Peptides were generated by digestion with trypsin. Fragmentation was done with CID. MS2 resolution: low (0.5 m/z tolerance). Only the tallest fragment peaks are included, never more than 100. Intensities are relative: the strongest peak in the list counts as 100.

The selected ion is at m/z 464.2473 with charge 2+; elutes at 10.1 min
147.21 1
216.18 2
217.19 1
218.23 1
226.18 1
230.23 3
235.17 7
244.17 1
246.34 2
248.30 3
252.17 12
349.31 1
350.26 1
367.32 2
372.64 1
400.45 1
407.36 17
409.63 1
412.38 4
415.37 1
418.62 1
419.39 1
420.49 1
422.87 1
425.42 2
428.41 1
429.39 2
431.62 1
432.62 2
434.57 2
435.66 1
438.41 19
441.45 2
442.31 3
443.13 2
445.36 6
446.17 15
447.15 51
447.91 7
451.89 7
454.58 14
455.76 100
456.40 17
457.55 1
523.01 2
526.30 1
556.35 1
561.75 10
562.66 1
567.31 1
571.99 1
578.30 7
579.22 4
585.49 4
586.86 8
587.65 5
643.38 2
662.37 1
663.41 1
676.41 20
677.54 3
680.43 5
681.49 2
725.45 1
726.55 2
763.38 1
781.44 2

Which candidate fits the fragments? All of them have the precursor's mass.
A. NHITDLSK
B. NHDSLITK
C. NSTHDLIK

Option B, NHDSLITK. Ion matches (b and y): 5 for A, 11 for B and 5 for C.

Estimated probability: 99%
Annotated peaks:
  248.30 y2
  561.75 y5
  676.41 y6
  407.36 y7^2
  252.17 b2
  367.32 b3
  680.43 b6
  230.23 y2-H2O
  235.17 b2-NH3
  562.66 y5 isotope
  677.54 y6 isotope
  681.49 b6 isotope